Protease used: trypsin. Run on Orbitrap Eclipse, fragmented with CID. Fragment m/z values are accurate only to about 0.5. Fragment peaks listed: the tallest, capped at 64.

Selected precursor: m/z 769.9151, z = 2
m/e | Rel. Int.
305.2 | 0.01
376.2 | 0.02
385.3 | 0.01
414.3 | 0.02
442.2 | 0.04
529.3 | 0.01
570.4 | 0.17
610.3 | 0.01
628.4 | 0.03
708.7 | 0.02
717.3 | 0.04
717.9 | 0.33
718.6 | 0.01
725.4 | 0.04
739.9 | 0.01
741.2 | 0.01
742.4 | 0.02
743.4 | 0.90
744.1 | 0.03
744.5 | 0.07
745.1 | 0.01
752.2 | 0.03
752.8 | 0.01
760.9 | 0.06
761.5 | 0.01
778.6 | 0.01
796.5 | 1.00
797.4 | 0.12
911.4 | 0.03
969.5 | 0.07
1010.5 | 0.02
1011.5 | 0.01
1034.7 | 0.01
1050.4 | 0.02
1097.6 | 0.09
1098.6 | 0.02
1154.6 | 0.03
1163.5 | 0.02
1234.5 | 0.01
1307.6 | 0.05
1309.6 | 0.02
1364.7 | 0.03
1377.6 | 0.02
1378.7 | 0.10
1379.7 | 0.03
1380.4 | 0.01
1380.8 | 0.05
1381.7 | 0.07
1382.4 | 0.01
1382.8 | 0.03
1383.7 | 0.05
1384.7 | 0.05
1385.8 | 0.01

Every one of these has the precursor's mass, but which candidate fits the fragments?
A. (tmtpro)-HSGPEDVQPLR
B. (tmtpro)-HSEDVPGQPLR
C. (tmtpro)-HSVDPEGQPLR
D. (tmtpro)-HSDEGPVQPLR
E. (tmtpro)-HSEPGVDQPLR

Best fit: C
The number of matched b and y ions is 7 for A, 9 for B, 13 for C, 7 for D and 9 for E.

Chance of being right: 99%
Peak assignments:
mz,ion
414.3,a1
442.2,b1
570.4,y5
628.4,b3
725.4,b4-18
743.4,b4
760.9,parent-18^2
796.5,y7
797.4,y7 iso1
911.4,y8
969.5,b6
1010.5,y9
1011.5,y9 iso1
1097.6,y10
1098.6,y10 iso1
1154.6,b8
1364.7,b10